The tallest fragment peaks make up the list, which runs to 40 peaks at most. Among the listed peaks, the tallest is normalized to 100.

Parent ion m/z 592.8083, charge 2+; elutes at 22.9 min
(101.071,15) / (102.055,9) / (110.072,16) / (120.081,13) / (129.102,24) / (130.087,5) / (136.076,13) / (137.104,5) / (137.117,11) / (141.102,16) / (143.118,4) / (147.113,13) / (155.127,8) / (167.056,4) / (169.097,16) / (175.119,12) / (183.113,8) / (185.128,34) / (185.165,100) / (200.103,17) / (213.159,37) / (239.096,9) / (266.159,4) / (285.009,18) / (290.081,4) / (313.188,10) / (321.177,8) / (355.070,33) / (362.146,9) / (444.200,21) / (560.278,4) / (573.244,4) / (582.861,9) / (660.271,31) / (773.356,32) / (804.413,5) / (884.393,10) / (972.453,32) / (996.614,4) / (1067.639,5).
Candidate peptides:
1) VIAQLSEC(cam)EK(+8), 99%
Precursor mass error: +1.9 ppm; Share of listed intensity explained: 60%; Organism: Homo sapiens
Annotated peaks: Q immonium 101.07, E immonium 102.06, y1-H2O+ 137.12, y1+ 155.13, int. IA 185.13, a2+ 185.17, int. AQ 200.10, b2+ 213.16, y2-H2O+ 266.16, int. EC(cam) 290.08, int. IAQ 313.19, y3+ 444.20, y4+ 573.24, y5+ 660.27, y6+ 773.36, y7-NH3+ 884.39, y8+ 972.45

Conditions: Taxon: Homo sapiens. Conditions of this sample: strain: HEK293T; material: nuclear extract pull-down; extract: mononucleosome pull-down, in-gel digest; bait: H2AK119ub1 mononucleosome and unmodified H2A mononucleosome mixed. Enzyme: trypsin. The spectra come from Q Exactive, and fragmentation was by HCD.